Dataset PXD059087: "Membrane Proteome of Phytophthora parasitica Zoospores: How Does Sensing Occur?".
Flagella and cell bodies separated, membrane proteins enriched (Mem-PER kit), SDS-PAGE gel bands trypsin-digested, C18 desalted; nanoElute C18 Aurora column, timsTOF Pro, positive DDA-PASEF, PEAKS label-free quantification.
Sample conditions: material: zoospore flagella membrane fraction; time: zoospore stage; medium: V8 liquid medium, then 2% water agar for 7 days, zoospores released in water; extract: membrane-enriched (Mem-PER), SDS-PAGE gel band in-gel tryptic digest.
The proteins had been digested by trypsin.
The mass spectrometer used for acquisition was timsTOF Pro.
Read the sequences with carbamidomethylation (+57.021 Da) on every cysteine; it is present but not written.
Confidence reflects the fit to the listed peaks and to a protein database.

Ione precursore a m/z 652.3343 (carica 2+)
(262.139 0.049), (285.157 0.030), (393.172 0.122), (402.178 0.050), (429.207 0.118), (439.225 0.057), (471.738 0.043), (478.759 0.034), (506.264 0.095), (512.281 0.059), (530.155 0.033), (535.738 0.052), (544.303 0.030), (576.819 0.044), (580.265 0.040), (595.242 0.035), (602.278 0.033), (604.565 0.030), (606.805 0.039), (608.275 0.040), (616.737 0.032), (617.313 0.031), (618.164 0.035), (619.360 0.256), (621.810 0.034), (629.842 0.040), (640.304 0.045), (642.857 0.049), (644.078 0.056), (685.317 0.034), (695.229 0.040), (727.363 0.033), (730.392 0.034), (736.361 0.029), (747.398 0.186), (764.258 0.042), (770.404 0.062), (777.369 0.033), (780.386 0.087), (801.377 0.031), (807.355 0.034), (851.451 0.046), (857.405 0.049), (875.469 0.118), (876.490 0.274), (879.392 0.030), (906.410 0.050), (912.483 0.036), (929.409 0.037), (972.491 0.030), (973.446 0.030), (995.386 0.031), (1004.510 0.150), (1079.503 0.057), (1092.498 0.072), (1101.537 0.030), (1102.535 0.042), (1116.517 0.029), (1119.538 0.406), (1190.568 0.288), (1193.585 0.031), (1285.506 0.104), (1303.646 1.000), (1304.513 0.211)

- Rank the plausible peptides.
  IADEQQLLMDK
Confidence in the match: firm

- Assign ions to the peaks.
  262.139: y2, 506.264: y4, 619.360: y5, 747.398: y6, 875.469: y7, 1004.510: y8, 1119.538: y9, 1190.568: y10, 685.317: b6, 730.392: y6-NH3, 1101.537: y9-H2O, 780.386: b7-H2O

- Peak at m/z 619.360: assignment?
  m/z 619.360 is y5: the last 5 residues (LLMDK), charge 1+.

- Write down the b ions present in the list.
  b6.